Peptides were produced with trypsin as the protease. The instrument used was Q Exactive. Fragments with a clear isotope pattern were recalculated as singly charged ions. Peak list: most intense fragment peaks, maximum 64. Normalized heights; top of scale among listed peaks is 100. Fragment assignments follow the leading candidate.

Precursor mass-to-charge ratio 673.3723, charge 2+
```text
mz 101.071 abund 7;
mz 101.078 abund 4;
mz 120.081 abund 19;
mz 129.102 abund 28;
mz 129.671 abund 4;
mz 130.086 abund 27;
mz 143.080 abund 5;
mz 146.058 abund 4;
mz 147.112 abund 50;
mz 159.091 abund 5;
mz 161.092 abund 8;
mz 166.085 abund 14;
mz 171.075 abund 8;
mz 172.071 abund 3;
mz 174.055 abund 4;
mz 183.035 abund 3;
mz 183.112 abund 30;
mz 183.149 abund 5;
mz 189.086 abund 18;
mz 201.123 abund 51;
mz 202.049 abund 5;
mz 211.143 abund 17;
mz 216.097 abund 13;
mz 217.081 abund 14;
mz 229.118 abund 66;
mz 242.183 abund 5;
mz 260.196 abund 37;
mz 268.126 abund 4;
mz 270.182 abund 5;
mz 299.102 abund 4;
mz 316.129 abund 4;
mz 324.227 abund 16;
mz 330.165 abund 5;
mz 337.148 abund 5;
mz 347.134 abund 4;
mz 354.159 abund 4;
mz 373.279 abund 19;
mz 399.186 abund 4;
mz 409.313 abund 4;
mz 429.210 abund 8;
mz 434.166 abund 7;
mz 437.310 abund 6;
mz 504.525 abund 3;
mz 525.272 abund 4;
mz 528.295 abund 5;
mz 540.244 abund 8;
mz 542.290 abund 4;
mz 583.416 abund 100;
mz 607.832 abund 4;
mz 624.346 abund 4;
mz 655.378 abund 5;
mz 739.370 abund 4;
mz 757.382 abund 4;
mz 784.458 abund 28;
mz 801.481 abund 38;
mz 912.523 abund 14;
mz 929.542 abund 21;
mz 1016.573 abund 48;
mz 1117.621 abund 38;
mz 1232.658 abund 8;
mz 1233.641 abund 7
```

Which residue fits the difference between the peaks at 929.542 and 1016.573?
A gap of 87.031 fits serine (S), residue mass 87.032.

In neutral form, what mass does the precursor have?
Take the m/z, subtract 1.00728, multiply what remains by 2, and you get 1344.730 Da.

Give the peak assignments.
147.112  y1
260.196  y2
373.279  y3
583.416  y5
801.481  y6
929.542  y7
1016.573  y8
1117.621  y9
1232.658  y10
229.118  b2
330.165  b3
129.102  y1-H2O
130.086  y1-NH3
242.183  y2-H2O
784.458  y6-NH3
912.523  y7-NH3
399.186  b4-H2O
201.123  a2
161.092  internal TS-CO
171.075  internal TS-H2O
183.149  internal PL-CO
189.086  internal TS
211.143  internal PL
216.097  internal SQ
217.081  internal DT
316.129  internal W(+31.99)P
324.227  internal PLL
347.134  internal QW(+31.99)
429.210  internal W(+31.99)PL
434.166  internal SQW(+31.99)
437.310  internal PLLL
101.071  Q immonium
159.091  W immonium

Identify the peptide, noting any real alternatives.
* LDTSQW(+31.99)PLLLK (prob. 90%)

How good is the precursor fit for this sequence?
Computed m/z 673.3717, giving +0.8 ppm error.